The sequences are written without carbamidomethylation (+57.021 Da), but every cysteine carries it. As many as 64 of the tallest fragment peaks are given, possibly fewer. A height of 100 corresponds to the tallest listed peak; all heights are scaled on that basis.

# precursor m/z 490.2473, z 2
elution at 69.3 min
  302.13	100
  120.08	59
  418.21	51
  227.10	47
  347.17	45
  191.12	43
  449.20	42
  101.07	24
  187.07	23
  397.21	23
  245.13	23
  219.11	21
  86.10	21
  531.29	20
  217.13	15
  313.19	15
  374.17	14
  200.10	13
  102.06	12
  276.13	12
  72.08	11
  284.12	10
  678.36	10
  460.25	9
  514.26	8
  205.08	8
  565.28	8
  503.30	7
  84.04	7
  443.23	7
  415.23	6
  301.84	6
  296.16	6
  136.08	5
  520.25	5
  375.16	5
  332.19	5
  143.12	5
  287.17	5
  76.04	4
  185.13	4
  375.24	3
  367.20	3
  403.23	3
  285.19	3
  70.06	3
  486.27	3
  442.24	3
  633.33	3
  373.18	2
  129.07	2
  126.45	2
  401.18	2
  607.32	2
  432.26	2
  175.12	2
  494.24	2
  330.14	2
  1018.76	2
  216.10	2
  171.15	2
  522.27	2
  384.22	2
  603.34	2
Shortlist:
* TAFELAGDR (medium, 70%)
* TAEFLAGDR (very low, 20%)
Two adjacent residues could be the other way round.
Measured neutral mass: 978.480 Da
Annotated peaks for the leading candidate: 84.04 is imm(E-18); 86.10 is imm(L/I); 102.06 is imm(E); 120.08 is imm(F); 175.12 is y(1); 330.14 is y(3)-17; 347.17 is y(3); 401.18 is y(4)-17; 418.21 is y(4); 449.20 is b(4); 514.26 is y(5)-17; 531.29 is y(5); 633.33 is b(6)

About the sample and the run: The sample was taken from Sordaria macrospora. The sample: strain: R19027 (wild type); genotype: wild type; genome: PRJNA391581; material: mycelium; time: 7 days; medium: BMM liquid medium; method: trypsin digestion, pH 8. Digestion was done with trypsin.